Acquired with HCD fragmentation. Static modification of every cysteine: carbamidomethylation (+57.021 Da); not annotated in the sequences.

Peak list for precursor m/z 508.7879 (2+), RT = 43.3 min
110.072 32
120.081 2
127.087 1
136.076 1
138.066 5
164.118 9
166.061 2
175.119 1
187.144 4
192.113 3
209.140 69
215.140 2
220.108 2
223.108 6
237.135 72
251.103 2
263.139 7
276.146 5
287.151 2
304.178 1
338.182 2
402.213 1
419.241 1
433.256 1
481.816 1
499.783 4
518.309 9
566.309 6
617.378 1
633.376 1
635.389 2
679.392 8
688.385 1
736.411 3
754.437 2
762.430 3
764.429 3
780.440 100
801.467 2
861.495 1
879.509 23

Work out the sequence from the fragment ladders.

At charge 2+, a precursor m/z of 508.7879 gives a neutral mass of 1015.561 Da.

y series, reading in from the C-terminus, initial value water plus a proton (19.018):
y2 263.139: +244.121 = a gap that may be F + P, or L/I + M (this step gives no order)
y3 419.241: +156.102 = R
y4 566.309: +147.068 = F
y5 679.392: +113.083 = L/I
y6 780.440: +101.048 = T
y7 879.509: +99.069 = V
Subtracting the last y ion from MH+: 137.06 = H

b ladder as read from the N-terminus, with a proton (1.007) as the base:
b2 237.135: +236.128 = a gap that may be H + V (this step gives no order)
b3 338.182: +101.047 = T
b ion 754.437: +416.255 = residues not identified by this step
Taking water and the last b ion from MH+ leaves 244.12 = a gap that may be F + P, or L/I + M (this step gives no order)

These singly charged ions give only part of the sequence: HVTLFR[gap 244.121]. L is written for L/I.

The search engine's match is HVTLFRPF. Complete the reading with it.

244.121 Da is PF, whose residues add up to 244.121.
Calculated mass 1015.560 Da; observed 1015.561 Da.

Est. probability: 99%
Fragment assignments:
ion	m/z
H immonium	110.07
F immonium	120.08
internal TL-CO	187.14
a2	209.14
internal TL	215.14
b2	237.14
y2	263.14
internal FR	304.18
b3	338.18
y3-NH3	402.21
y3	419.24
b4-H2O	433.26
prec-H2O^2+	499.78
internal TLFR	518.31
y4	566.31
y5	679.39
b6	754.44
y6-H2O	762.43
y6	780.44
y7-H2O	861.50
y7	879.51